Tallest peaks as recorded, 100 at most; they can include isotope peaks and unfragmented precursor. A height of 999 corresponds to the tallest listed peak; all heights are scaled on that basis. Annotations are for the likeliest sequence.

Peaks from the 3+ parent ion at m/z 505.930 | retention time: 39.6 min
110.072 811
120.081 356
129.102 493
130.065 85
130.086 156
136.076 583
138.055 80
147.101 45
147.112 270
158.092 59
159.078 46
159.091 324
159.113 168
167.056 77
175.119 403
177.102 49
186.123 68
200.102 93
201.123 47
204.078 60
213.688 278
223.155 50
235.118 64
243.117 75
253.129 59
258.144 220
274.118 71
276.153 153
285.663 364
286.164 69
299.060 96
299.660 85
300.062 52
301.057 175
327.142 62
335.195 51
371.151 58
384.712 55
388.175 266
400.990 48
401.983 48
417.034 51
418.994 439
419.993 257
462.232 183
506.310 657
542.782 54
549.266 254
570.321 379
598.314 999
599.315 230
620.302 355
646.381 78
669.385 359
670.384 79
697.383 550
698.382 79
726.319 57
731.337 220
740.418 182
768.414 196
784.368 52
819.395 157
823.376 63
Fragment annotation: {"147.112": "y1 +K", "276.153": "y2 +E", "462.232": "y3 +W", "549.266": "y4 +S", "620.302": "y5 +A", "819.395": "y7 +AQ", "388.175": "b3 +C[+57.0215]AR", "243.117": "b4^2 +P", "598.314": "b5 +L", "299.660": "b5^2", "697.383": "b6 +V", "768.414": "b7 +A", "384.712": "b7^2", "129.102": "y1-H2O", "130.086": "y1-NH3", "258.144": "y2-H2O", "731.337": "y6-NH3", "371.151": "b3-NH3", "204.078": "a2", "570.321": "a5", "669.385": "a6", "740.418": "a7", "159.078": "int AS", "200.102": "int AQ", "274.118": "int SW", "159.091": "imm(W)", "599.315": "b5 iso1", "670.384": "a6 iso1", "698.382": "b6 iso1"}
First choice: C[+57.0215]ARPLVAQASWEK (0.99)
Formula: C66H106N20O19S
Monoisotopic mass: 1514.7664 Da
Backbone bonds with an ion: 10 of 12
Precursor neutral mass: 1514.768 Da
Stretches of unproven order: C1-R3

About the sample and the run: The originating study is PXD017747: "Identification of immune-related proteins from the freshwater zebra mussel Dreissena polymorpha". Sample species: Dreissena polymorpha. Protein digestion was performed with trypsin. Instrument for these spectra: Q Exactive HF.